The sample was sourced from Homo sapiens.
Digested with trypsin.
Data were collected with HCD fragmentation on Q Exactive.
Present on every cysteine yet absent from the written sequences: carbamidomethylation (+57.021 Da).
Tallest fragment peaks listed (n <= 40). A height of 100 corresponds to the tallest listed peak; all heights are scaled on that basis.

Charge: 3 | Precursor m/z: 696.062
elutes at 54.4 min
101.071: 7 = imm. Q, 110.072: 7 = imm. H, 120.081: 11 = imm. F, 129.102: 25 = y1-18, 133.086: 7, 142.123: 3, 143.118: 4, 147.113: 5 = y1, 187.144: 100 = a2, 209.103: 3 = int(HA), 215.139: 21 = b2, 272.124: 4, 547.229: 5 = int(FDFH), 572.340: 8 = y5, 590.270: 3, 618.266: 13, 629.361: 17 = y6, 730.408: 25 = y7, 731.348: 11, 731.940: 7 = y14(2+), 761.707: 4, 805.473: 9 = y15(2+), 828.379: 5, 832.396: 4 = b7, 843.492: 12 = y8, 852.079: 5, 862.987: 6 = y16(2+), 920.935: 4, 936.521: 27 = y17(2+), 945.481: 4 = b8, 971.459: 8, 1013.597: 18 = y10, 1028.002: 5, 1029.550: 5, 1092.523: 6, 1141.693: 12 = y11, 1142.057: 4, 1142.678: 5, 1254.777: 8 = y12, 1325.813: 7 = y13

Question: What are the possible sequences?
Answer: TIFDFHAIKGLLTGPSQLK (confidence 99%)

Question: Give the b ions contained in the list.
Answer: b2, b7 and b8.